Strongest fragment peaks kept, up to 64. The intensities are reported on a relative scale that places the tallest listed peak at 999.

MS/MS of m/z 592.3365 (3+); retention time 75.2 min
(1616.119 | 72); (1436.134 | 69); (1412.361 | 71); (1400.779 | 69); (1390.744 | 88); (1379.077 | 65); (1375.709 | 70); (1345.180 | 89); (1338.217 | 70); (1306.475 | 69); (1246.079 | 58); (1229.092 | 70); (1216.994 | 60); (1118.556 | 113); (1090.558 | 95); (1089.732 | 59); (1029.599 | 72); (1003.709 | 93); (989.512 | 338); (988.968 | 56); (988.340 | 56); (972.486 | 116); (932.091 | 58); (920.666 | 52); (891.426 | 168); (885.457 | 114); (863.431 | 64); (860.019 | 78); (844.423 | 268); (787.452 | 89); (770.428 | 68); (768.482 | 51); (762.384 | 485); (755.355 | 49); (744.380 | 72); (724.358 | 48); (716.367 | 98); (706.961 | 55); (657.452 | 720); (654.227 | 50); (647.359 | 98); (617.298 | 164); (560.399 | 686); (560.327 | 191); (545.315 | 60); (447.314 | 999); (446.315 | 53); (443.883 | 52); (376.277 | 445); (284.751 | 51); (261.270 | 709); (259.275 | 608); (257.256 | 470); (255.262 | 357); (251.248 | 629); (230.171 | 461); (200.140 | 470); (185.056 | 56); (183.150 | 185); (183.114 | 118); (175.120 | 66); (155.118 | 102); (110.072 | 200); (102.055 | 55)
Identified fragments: y1 +K(tmt) at 376.277, y2 +A at 447.314, y3 +L at 560.399, y4 +P at 657.452, b5 at 787.452, b7 +SD at 989.512, b8 +E at 1118.556, y5-H2O at 768.482, b5-NH3 at 770.428, b7-NH3 at 972.486, a2 at 200.140, a8 at 1090.558, int(SK(tmt)D) at 560.327, int(SK(tmt)DS) at 647.359, imm E at 102.055, intact tag at 230.171
Matches:
- NLSK(tmt)DSDEPLAK(tmt) - 99%
Mods: a TMT 6/10/11-plex tag on K4 and a TMT 6/10/11-plex tag on K12
Formula: C71[13C]8H133N17[15N]2O26
Theoretical neutral mass: 1773.9878 Da
Bonds covered: 6 of 11
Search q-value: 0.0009
Observed mass: 1773.988 Da
Residues the ladder does not order: N1-D5, S6-D7

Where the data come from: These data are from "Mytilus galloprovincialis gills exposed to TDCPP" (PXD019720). The sample is from Mytilus galloprovincialis. The sample: run type: fraction series; material: gills; mixed conditions: control, solvent control (acetone) and TDCPP 10 µg/L at 7 and 28 days; extract: high pH reversed-phase peptide fraction; fraction: fraction 2. The enzyme used for digestion was trypsin. MS/MS acquired on LTQ Orbitrap Elite.